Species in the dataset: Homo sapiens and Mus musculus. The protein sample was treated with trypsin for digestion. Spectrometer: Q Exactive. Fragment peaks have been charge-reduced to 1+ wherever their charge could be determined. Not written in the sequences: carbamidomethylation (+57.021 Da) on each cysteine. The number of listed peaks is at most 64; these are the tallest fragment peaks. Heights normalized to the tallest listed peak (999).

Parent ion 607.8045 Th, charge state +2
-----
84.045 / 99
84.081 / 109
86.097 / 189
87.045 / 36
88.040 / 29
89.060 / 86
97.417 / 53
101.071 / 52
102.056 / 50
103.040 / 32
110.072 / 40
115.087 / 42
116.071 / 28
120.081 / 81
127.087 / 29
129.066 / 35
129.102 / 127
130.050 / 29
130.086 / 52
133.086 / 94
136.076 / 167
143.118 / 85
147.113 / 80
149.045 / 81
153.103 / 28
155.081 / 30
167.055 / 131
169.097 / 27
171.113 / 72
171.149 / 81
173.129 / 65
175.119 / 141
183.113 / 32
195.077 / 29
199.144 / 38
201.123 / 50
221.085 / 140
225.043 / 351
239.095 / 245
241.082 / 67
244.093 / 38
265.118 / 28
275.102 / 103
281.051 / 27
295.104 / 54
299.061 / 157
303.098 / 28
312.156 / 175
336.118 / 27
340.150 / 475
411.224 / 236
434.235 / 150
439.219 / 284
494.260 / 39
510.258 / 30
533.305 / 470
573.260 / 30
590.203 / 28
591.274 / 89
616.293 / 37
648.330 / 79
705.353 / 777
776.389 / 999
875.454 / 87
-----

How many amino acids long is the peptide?
12 residues.

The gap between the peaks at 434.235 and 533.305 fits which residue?
The separation is 99.070, consistent with valine (V) at residue mass 99.068.

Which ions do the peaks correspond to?
175.119: y1 +R, 434.235: y4 +GTT, 533.305: y5 +V, 648.330: y6 +D, 705.353: y7 +G, 776.389: y8 +A, 875.454: y9 +V, 241.082: b2 +[-17.0265]-QE, 340.150: b3 +V, 439.219: b4 +V, 510.258: b5 +A, 84.045: a1, 312.156: a3, 411.224: a4, 129.066: internal AG, 143.118: internal VA-CO, 171.113: internal VA, 171.149: internal VV-CO, 199.144: internal VV, 244.093: internal AGD, 88.040: imm. D, 101.071: imm. Q, 102.056: imm. E

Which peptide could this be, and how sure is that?
[-17.0265]-QEVVAGDVGTTR (99%)

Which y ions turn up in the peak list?
y1, y4, y5, y6, y7, y8 and y9.

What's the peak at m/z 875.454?
m/z 875.454, ion y9, the last 9 residues (VAGDVGTTR), charge 1+.

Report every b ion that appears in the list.
b2, b3, b4 and b5.